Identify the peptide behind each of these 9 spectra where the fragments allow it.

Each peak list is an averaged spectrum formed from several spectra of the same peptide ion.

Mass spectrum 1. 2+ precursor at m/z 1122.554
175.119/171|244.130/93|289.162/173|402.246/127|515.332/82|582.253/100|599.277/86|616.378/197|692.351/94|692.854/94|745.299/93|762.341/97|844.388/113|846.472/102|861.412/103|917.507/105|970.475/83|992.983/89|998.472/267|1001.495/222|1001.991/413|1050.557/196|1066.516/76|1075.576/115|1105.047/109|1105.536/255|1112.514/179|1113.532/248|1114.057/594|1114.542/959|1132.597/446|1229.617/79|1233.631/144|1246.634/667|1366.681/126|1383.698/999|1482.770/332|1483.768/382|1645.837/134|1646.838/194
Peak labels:
mz,ion
175.119,y1 +R
289.162,y2 +N
402.246,y3 +I
515.332,y4 +L
616.378,y5 +T
846.472,y7 +TE
917.507,y8 +A
1075.576,y10 +GT
1132.597,y11 +G
1246.634,y12 +N
1383.698,y13 +H
692.351,y13^2+
1482.770,y14 +V
1645.837,y15 +Y
1001.495,y19^2+
599.277,b6
762.341,b7 +Y
861.412,b8 +V
998.472,b9 +H
1112.514,b10 +N
1229.617,y12-17
1366.681,y13-17
992.983,y19-17^2+
582.253,b6-17
844.388,b8-17
970.475,a9
692.854,y13^2+ isotope
1001.991,y19^2+ isotope
1113.532,b10 isotope
1483.768,y14 isotope
1646.838,y15 isotope
Peptide call: LEGGNQYVHNGGTATETLINR
ID confidence: very high
Modified residues: none; Intensity explained: 72%

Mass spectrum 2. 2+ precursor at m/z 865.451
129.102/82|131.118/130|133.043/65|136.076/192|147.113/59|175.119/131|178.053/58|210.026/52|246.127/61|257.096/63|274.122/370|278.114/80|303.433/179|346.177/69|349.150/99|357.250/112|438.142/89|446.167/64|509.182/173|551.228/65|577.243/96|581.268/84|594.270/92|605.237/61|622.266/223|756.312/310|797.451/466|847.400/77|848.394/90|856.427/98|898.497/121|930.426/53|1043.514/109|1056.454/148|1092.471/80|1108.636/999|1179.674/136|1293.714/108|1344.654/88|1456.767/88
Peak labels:
mz,ion
147.113,y1 +K
357.250,y3 +PL
797.451,y8
898.497,y9 +T
1108.636,y11 +PL
1179.674,y12 +A
1293.714,y13 +N
1456.767,y14 +Y
274.122,b2 +LC[Carbamidomethyl]
551.228,b4 +YN
622.266,b5 +A
129.102,y1-18
605.237,b5-17
246.127,a2
594.270,a5
278.114,YN internal
349.150,YNA internal
438.142,C[Carbamidomethyl]YN internal
509.182,C[Carbamidomethyl]YNA internal
133.043,imm. C(cam)
136.076,imm. Y
Peptide call: LC[Carbamidomethyl]YNAPLTPQGSAPLK
ID confidence: very high
Modified residues: carbamidomethylation on C2; Intensity explained: 65%

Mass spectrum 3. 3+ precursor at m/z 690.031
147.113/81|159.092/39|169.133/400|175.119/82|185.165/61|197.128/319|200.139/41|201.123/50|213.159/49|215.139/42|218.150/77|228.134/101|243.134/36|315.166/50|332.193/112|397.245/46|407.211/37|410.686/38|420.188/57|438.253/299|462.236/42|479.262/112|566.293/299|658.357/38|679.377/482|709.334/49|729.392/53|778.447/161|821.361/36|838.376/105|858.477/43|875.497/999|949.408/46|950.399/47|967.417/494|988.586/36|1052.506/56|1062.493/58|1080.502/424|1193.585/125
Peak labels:
mz,ion
147.113,y1 +K
218.150,y2 +A
332.193,y3 +N
479.262,y4 +F
566.293,y5 +S
679.377,y6 +I
778.447,y7 +V
875.497,y8 +P
438.253,y8^2+
988.586,y9 +L
407.211,b3 +KMF
709.334,b6 +SNT
838.376,b7 +E
967.417,b8 +E
1080.502,b9 +L
1193.585,b10 +L
200.139,y2-18
201.123,y2-17
315.166,y3-17
462.236,y4-17
858.477,y8-17
410.686,b7-18^2+
949.408,b8-18
950.399,b8-17
1062.493,b9-18
1052.506,a9
169.133,PV-28 internal
185.165,VI-28 internal
197.128,PV internal
213.159,VI internal
215.139,EL-28 internal
243.134,EL internal
397.245,PVIS internal
420.188,SFNA internal
658.357,PVISFN internal
Peptide call: KMFSNTEELLPVISFNAK
ID confidence: very high
Modified residues: none; Intensity explained: 95%

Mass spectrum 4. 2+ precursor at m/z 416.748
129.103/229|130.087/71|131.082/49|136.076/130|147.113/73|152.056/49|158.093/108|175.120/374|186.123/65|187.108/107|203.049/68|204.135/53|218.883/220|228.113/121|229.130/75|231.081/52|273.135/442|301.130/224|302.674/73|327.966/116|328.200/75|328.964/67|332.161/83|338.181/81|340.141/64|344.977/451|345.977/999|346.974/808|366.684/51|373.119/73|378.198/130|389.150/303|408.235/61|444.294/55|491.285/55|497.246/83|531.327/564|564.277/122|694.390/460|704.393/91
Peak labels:
mz,ion
147.113,y1 +K
204.135,y2 +G
378.198,y4 +SS
491.285,y5 +L
704.393,y7 +NV
129.103,y1-18
130.087,y1-17
186.123,y2-18
187.108,y2-17
408.235,parent-17^2+
Peptide call: KNVLSSGK
ID confidence: high
Modified residues: none; Intensity explained: 13%

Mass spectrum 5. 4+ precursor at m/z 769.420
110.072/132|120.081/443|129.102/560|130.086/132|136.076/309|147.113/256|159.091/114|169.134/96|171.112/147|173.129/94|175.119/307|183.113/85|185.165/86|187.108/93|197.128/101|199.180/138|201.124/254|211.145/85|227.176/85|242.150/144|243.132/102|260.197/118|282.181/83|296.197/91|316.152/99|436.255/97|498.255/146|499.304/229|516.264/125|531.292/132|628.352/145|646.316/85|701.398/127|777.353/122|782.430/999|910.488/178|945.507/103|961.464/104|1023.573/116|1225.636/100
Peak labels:
mz,ion
147.113,y1 +K
183.113,y3^2+ +FA
436.255,y4 +A
945.507,y9
628.352,b6
129.102,y1-18
130.086,y1-17
201.124,y2-17
282.181,PAL internal
120.081,imm. F
Peptide call: KM[Oxidation]APALLTGN[Deamidated]TIVIKPSEFTPNNAIAFAK
ID confidence: low

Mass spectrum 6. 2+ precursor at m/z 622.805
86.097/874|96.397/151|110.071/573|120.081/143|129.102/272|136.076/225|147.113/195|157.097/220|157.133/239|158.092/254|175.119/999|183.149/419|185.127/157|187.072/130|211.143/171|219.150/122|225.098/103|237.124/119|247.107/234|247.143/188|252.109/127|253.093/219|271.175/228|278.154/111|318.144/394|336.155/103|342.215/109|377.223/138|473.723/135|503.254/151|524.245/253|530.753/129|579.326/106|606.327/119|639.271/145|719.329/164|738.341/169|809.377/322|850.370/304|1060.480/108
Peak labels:
mz,ion
175.119,y1 +R
524.245,y4 +FSD
639.271,y5 +D
738.341,y6 +V
809.377,y7 +A
473.723,y8^2+ +H
1060.480,y10 +GG
185.127,b2 +LA
606.327,b7
158.092,y1-17
157.133,a2
252.109,GGH internal
86.097,imm. L/I
110.071,imm. H
120.081,imm. F
Peptide call: LAGGHAVDFSDR
ID confidence: very high
Modified residues: none; Intensity explained: 50%

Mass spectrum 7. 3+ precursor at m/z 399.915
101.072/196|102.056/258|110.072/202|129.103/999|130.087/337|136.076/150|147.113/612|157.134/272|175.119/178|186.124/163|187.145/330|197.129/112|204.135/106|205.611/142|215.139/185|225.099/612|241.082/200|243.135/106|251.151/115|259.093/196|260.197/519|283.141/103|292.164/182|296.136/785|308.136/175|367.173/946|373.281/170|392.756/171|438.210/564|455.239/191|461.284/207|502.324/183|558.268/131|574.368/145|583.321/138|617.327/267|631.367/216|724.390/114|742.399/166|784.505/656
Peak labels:
mz,ion
175.119,y1 +R
461.284,y4 +TGK
574.368,y5 +L
784.505,y7 +PL
392.756,y7^2+
Peptide call: LDGKPLLTGKR
ID confidence: high
Modified residues: none; Intensity explained: 12%

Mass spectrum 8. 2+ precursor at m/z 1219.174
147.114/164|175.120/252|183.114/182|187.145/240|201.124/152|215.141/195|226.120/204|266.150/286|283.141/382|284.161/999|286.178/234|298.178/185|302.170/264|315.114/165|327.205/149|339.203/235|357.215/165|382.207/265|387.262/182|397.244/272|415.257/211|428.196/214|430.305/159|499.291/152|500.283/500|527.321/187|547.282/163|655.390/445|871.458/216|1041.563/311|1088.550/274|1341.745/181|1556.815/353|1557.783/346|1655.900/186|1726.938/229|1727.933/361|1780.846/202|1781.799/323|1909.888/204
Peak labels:
mz,ion
499.291,y5
655.390,y6 +R
871.458,y8 +TD
1041.563,y10 +GI
1341.745,y13 +SNV
1556.815,y15 +SQ
1655.900,y16 +V
1726.938,y17 +A
286.178,b3 +LAT
357.215,b4 +A
527.321,b6 +VA
339.203,b4-18
327.205,AALA internal
1727.933,y17 isotope
Peptide call: LATAVAALAVSQSNVGITDRPQLAA
ID confidence: high
Modified residues: none; Intensity explained: 33%

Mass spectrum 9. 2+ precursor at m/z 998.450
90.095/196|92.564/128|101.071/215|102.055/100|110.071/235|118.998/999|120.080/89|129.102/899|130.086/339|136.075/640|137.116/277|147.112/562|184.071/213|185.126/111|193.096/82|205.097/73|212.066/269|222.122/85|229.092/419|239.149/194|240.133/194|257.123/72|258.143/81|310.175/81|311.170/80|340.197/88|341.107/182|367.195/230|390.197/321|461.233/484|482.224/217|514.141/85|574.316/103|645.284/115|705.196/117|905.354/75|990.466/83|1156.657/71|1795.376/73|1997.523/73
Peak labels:
mz,ion
147.112,y1 +K
390.197,y4 +GGE
461.233,y5 +A
574.316,y6 +I
990.466,y9 +C[Carbamidomethyl]QQ
129.102,y1-18
130.086,y1-17
258.143,y2-18
239.149,b2-18
240.133,b2-17
340.197,b3-64
101.071,imm. Q
102.055,imm. E
Peptide call: KQM[Oxidation]DVCADVC[Carbamidomethyl]QQIAGGEK
ID confidence: high
Modified residues: oxidation on M3 and carbamidomethylation on C10; Intensity explained: 41%

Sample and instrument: Sample species: Escherichia coli. Fragmented using HCD.